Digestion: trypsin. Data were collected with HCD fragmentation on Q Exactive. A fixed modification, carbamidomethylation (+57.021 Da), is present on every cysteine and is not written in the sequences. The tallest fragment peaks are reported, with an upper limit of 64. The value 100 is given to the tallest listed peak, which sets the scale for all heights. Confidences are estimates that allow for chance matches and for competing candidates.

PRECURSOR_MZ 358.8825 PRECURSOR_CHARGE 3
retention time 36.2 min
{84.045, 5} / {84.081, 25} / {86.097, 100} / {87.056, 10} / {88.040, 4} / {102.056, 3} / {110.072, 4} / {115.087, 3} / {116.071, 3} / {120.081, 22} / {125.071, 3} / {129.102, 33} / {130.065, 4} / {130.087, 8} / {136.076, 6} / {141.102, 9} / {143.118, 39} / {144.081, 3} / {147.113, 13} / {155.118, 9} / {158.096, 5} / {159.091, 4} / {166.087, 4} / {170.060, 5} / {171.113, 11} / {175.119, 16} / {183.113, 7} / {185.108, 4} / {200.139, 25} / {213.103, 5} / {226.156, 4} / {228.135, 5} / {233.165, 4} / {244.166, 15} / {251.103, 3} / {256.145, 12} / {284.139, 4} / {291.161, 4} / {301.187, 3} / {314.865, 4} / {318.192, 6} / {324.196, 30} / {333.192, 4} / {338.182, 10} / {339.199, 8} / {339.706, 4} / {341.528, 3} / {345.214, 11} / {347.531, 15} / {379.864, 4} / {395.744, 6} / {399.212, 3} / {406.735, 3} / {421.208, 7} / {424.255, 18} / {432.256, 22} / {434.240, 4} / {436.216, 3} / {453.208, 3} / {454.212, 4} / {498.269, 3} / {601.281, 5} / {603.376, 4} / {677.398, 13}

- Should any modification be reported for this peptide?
  Nope.

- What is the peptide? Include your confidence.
    NIGLGFKTPK (prob. 99%)

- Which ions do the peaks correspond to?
  84.081  imm K-NH3
86.097  imm L/I
87.056  a1
120.081  imm F
129.102  y1-H2O
130.087  y1-NH3
147.113  y1
200.139  a2
226.156  y2-H2O
228.135  b2
244.166  y2
333.192  internal GFK
339.199  y6^2
345.214  y3
395.744  y7^2
424.255  y8^2
434.240  internal GFKT
677.398  y6

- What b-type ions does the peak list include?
  b2.

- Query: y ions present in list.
  y1, y2, y3, y6, y7 and y8.